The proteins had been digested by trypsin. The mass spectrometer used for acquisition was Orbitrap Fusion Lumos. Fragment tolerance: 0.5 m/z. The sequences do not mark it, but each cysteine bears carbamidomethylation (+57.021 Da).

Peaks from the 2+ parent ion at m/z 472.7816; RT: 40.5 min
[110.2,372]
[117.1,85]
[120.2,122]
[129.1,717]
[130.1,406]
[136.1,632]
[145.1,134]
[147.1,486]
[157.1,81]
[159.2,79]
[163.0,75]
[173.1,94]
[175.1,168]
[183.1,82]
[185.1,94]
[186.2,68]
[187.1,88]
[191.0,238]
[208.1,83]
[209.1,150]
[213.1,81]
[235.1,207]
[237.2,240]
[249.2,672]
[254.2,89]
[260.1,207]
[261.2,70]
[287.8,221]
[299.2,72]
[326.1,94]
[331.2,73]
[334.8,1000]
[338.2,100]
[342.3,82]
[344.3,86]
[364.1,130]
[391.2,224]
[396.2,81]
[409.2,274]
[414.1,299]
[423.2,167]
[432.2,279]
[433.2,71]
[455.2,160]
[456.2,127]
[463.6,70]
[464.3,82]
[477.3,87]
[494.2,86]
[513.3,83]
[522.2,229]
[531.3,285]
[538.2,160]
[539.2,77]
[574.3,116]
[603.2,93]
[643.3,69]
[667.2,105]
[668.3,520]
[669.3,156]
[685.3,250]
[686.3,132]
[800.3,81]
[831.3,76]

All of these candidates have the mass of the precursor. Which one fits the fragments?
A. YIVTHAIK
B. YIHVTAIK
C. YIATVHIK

Result: B, YIHVTAIK.

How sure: 99%
Peak annotations:
  110.2 immonium H
  129.1 y(1)-H2O
  147.1 y(1)
  249.2 a(2)
  260.1 y(2)
  331.2 y(3)
  334.8 y(6)^2
  391.2 y(7)^2
  396.2 b(3)-H2O
  414.1 b(3)
  432.2 y(4)
  433.2 y(4) iso1
  463.6 precursor-H2O^2
  513.3 b(4)
  531.3 y(5)
  667.2 b(6)-H2O
  668.3 y(6)
  669.3 y(6) iso1
  685.3 b(6)
  686.3 b(6) iso1